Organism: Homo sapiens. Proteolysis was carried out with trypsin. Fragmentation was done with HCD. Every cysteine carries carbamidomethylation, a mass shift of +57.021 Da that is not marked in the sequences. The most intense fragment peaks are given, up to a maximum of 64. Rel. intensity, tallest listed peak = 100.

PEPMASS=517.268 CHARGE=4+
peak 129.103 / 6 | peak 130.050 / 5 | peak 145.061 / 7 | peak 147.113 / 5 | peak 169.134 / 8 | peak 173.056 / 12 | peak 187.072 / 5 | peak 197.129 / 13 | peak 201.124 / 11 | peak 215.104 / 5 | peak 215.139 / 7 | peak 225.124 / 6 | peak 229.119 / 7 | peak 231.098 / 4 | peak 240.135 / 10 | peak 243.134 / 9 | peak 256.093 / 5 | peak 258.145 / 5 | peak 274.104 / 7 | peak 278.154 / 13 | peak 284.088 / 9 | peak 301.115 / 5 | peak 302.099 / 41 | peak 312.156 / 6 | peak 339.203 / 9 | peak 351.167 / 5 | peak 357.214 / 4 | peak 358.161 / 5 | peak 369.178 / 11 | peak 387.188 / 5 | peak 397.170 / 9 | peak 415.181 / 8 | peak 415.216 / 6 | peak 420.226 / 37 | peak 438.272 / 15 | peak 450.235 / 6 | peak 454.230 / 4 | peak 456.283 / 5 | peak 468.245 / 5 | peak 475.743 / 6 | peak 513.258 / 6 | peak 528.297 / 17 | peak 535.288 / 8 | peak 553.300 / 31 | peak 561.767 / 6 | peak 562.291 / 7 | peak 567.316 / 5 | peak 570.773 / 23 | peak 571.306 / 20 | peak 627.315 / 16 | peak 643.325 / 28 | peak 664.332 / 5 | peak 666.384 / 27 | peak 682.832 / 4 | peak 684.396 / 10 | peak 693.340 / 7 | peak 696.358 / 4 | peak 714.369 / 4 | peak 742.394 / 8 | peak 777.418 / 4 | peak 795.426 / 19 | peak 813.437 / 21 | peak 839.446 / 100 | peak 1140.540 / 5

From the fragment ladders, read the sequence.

The precursor, m/z 517.268 with charge state 4+, has neutral mass 2065.043 Da.

Beginning at water plus a proton (19.018), read the y ions from the C-terminus:
y1 147.113: +128.095 = K
y2 278.154: +131.041 = M
y3 415.216: +137.062 = H
y4 528.297: +113.081 = L/I
y5 643.325: +115.028 = D
y6 742.394: +99.069 = V
y7 839.446: +97.052 = P
y ion 1140.540: +301.094 = a gap that may be D + W (this step gives no order)
From the final y ion to the full peptide (MH+): 925.51 = a gap, left open

b ladder (N-terminus first), start = proton (1.007):
b2 258.145: +257.138 = a gap that may be E + K, or R + T (this step gives no order)
b3 357.214: +99.069 = V
b4 456.283: +99.069 = V
b5 571.306: +115.023 = D
b6 684.396: +113.090 = L/I
b7 813.437: +129.041 = E

From b 813.437, y 1140.540 and the neutral mass: 113.08 = L/I

Putting the steps together: <gap 257.138>VVDLEL<gap 301.094>PVDLHMK. This is not a full sequence. I and L are not distinguished.

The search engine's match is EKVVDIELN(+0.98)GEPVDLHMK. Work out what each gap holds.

257.138 Da is EK, whose residues add up to 257.138.
301.094 Da is N(+0.98)GE, whose residues add up to 301.091.
The peptide's calculated mass is 2065.040 Da.

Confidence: 99%
Identified fragments: 147.11: y1 | 278.15: y2 | 415.22: y3 | 528.30: y4 | 643.33: y5 | 742.39: y6 | 839.45: y7 | 420.23: y7^2 | 513.26: y9^2 | 1140.54: y10 | 570.77: y10^2 | 627.32: y11^2 | 258.15: b2 | 357.21: b3 | 456.28: b4 | 571.31: b5 | 684.40: b6 | 813.44: b7 | 129.10: y1-18 | 475.74: y8-18^2 | 561.77: y10-18^2 | 682.83: y12-18^2 | 240.14: b2-18 | 339.20: b3-18 | 438.27: b4-18 | 553.30: b5-18 | 666.38: b6-18 | 795.43: b7-18 | 145.06: internal N(+0.98)G-28 | 169.13: internal PV-28 | 173.06: internal N(+0.98)G | 187.07: internal GE | 197.13: internal PV | 201.12: internal DI-28 | 215.10: internal VD | 215.14: internal IE-28 | 225.12: internal IE-18 | 229.12: internal DI | 243.13: internal IE | 284.09: internal N(+0.98)GE-18 | 302.10: internal N(+0.98)GE | 312.16: internal PVD | 358.16: internal DIE | 415.18: internal ELN(+0.98)G | 693.34: internal PVDLHM